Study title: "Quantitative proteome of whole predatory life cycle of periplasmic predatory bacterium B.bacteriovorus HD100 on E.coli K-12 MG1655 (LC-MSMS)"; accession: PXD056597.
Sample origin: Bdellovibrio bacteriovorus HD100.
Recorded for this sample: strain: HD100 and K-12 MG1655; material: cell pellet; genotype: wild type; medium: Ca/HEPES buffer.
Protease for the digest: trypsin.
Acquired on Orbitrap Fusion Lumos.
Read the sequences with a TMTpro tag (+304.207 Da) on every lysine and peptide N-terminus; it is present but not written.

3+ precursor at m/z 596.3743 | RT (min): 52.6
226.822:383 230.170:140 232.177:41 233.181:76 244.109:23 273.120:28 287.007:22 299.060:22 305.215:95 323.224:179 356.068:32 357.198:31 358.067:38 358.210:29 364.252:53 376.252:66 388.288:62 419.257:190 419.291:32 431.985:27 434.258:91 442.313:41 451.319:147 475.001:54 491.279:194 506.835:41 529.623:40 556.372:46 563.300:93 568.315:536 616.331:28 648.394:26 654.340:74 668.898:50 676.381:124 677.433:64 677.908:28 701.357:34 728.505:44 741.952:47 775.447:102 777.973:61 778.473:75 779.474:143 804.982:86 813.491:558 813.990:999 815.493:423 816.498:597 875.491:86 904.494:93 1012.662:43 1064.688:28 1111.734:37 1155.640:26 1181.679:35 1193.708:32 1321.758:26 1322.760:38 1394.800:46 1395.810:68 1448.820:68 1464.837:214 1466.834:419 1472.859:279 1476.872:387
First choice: EELVEKK 0.90
Formula: C62[13C]21H142N12[15N]6O23 | Precursor mass error: -0.6 ppm | Intensity explained: 13% | Backbone bonds with an ion: 6 of 6 | Order not shown by the fragments: none
Fragment assignments:
  451.32 y1
  442.31 y2++
  1012.66 y3
  506.84 y3++
  1111.73 y4
  556.37 y4++
  677.43 y6++
  434.26 b1
  563.30 b2
  676.38 b3
  775.45 b4
  904.49 b5
  668.90 b6++
  648.39 a3
  305.22 tag ion